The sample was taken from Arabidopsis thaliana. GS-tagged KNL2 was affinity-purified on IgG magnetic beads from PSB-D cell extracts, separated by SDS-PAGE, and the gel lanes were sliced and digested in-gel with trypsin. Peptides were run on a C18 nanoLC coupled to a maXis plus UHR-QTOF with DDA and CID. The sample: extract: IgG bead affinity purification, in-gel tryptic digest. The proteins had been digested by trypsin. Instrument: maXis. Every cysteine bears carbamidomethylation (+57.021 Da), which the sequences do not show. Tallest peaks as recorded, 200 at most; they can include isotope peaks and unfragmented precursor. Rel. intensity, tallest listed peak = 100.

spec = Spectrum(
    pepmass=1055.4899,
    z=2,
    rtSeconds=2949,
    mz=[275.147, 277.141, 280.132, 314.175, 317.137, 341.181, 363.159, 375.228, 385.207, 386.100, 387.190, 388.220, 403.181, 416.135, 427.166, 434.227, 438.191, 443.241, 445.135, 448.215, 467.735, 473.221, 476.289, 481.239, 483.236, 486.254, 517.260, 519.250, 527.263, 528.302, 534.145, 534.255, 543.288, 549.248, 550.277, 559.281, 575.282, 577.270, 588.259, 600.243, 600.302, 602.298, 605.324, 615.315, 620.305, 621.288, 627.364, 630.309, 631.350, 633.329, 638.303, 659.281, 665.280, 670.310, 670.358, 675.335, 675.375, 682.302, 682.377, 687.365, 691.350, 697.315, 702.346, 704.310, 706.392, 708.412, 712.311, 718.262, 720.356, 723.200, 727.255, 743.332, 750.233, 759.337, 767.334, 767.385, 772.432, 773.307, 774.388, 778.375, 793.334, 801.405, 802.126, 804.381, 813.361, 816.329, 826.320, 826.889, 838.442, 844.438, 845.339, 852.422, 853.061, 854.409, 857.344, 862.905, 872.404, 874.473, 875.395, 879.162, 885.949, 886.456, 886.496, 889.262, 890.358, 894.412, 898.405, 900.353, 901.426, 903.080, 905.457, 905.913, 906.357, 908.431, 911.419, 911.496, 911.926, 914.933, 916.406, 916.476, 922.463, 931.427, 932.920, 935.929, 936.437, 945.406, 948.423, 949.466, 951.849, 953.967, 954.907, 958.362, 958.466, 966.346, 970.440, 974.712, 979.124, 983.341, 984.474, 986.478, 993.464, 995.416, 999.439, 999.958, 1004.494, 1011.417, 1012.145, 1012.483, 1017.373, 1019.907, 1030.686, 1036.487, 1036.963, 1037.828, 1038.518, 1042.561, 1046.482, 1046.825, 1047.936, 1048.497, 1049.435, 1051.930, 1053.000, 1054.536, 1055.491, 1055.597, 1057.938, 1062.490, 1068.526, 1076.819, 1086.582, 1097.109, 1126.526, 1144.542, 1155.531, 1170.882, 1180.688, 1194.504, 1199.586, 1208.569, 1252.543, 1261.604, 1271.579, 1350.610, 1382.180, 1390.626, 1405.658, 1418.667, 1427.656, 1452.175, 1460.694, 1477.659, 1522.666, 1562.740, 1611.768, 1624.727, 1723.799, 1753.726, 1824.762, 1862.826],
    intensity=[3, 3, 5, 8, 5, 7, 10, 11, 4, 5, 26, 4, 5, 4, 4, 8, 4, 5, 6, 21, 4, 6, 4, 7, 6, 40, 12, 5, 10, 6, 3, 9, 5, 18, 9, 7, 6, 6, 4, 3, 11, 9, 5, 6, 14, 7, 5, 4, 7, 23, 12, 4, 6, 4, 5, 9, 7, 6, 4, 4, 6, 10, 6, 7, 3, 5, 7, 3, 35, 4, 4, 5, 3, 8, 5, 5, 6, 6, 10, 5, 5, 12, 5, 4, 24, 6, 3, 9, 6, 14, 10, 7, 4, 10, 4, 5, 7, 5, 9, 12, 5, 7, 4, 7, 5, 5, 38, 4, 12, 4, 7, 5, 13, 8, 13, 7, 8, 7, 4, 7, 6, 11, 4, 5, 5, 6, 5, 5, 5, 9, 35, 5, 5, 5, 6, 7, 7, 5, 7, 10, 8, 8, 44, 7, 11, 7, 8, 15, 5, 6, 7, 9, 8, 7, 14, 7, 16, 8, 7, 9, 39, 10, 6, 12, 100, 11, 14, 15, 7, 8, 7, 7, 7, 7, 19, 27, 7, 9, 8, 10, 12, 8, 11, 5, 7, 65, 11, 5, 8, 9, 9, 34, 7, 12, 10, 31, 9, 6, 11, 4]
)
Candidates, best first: {"ATDVVFSPVDDCLATASADR": 0.90}
Error: -1.5 ppm
Matched intensity: 23%
Cleavages seen: 8 of 19
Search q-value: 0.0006
Residues the ladder does not order: A1-V4, P8-V9, D10-A14, S17-R20
Fragment ions: {"448.215": "y4", "519.250": "y5", "620.305": "y6", "1194.504": "y11", "1390.626": "y13", "1477.659": "y14", "1624.727": "y15", "1723.799": "y16", "387.190": "b4", "486.254": "b5", "633.329": "b6", "720.356": "b7", "916.476": "b9", "615.315": "b6-18", "702.346": "b7-18", "1046.482": "parent-18^2", "1055.491": "parent^2"}